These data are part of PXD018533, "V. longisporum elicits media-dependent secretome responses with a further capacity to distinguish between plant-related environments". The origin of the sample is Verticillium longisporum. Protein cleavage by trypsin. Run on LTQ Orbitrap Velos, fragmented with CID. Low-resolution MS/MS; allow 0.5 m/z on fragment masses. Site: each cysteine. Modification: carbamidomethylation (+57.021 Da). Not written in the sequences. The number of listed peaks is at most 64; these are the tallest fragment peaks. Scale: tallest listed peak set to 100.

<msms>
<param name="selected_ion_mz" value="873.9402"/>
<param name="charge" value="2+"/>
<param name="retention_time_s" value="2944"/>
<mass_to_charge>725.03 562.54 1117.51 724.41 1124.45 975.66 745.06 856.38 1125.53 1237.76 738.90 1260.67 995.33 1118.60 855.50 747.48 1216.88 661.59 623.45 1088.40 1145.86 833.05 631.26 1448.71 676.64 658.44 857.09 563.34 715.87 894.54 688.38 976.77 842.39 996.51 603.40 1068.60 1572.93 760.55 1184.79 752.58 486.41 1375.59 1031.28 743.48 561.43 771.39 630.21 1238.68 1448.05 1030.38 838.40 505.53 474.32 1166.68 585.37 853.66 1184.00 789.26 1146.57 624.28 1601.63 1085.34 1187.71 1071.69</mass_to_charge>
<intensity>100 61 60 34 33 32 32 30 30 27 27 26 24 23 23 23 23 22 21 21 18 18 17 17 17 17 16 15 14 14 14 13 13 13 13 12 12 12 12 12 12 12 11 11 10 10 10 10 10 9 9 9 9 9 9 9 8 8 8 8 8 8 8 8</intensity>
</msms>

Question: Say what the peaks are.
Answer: 474.32 is y3 +WIR; 561.43 is y4 +S; 747.48 is y6 +AD; 894.54 is y7 +M[Oxidation]; 1124.45 is y9 +ET; 1237.76 is y10 +L; 1448.05 is y12 +PI; 724.41 is y12++; 789.26 is y13++ +E; 623.45 is b6; 752.58 is b7 +E; 853.66 is b8 +T; 1071.69 is b10 +M[Oxidation]A; 1572.93 is b14; 658.44 is y5-H2O; 624.28 is b6 13C; 1238.68 is y10 13C

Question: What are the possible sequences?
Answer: VAEPILETM[Oxidation]ADSWIR
Match confidence: very high, 99%
Runners-up: none in contention